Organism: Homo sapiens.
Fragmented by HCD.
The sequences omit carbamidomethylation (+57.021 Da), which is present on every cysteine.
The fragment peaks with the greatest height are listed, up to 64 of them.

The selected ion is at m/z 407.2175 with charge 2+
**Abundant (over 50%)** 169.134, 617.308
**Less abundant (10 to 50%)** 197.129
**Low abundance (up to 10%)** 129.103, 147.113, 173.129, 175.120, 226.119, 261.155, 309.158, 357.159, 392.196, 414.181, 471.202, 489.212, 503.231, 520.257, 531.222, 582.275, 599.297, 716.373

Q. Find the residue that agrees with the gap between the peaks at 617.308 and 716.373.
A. Spacing 99.065 -> valine (V), residue mass 99.068.

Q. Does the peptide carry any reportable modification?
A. No modifications to list.

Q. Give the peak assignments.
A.
147.113  y1 +K
261.155  y3 +GG
392.196  y4 +M
520.257  y5 +Q
617.308  y6 +P
309.158  y6++
716.373  y7 +V
197.129  b2 +PV
129.103  y1-H2O
503.231  y5-NH3
169.134  a2
226.119  internal PQ
357.159  internal PQM
414.181  internal PQMG
471.202  internal PQMGG

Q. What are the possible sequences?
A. PVPQMGGK, very high